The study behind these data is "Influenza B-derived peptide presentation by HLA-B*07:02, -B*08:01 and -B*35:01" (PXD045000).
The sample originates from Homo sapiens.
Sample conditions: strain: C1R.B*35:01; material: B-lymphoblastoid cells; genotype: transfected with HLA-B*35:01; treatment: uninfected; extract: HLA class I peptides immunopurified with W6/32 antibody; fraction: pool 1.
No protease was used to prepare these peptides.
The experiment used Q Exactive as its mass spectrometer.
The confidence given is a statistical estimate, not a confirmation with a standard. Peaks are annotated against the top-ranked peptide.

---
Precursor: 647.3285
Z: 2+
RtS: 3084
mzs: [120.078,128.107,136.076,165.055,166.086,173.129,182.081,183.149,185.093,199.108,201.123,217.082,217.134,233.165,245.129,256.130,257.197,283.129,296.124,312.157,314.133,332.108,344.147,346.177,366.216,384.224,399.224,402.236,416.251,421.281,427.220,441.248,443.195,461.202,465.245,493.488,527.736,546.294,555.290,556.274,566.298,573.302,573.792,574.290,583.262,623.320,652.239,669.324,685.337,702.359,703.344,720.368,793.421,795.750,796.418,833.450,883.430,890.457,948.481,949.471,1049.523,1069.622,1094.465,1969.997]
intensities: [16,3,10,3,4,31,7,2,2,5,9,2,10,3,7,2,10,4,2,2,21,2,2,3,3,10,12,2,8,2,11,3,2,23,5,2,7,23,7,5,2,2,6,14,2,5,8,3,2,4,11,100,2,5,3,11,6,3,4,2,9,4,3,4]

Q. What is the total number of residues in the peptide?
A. The peptide has 12 residues.

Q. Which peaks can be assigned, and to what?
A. {"166.086": "y1", "465.245": "y4", "566.298": "y5", "623.320": "y6", "312.157": "y6^2", "720.368": "y7", "833.450": "y8", "948.481": "y9", "1049.523": "y10", "573.792": "y11^2", "245.129": "b2", "346.177": "b3", "461.202": "b4", "574.290": "b5", "702.359": "y7-18", "703.344": "y7-17", "443.195": "b4-18", "556.274": "b5-18", "217.134": "a2", "546.294": "a5", "199.108": "internal PT", "217.082": "internal TD", "256.130": "internal PGT", "296.124": "internal PTD-18", "314.133": "internal PTD", "384.224": "internal PGTK", "427.220": "internal PTDI", "441.248": "internal PGTKG", "555.290": "internal PGTKGN", "120.078": "imm F"}

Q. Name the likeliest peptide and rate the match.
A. {"FPTDIPGTKGNF": "almost certain, 99%"}

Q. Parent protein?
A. Eukaryotic translation initiation factor 2 subunit 3B (EIF2S3B, Q2VIR3), residues 113 to 124 (not unique: other genes encoding it, 1).

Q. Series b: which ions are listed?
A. b2, b3, b4 and b5.